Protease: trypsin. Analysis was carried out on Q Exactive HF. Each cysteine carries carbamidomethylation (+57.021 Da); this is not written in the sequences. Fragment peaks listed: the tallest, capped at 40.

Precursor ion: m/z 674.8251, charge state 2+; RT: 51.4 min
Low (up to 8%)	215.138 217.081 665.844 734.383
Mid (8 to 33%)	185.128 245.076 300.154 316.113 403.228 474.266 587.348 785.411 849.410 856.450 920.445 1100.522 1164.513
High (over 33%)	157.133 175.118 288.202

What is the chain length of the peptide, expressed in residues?
The peptide is 12 residues long.

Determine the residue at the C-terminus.
R (arginine).

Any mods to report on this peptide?
Yes. To report: oxidation on M7.

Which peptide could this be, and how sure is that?
ALDEADM(+15.99)LADIR (0.99)

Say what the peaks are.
{"a(2)": 157.13, "y(1)": 175.12, "b(2)": 185.13, "int DE-CO": 217.08, "int DE": 245.08, "y(2)": 288.20, "b(3)": 300.15, "int DEA": 316.11, "y(3)": 403.23, "y(4)": 474.27, "y(5)": 587.35, "y(6)": 734.38, "y(7)-CH4SO": 785.41, "y(7)": 849.41, "y(8)-CH4SO": 856.45, "y(8)": 920.45, "y(10)-CH4SO": 1100.52, "y(10)": 1164.51}

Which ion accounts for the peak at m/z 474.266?
For m/z 474.266, the assignment is y(4): the last 4 residues (ADIR), charge 1+.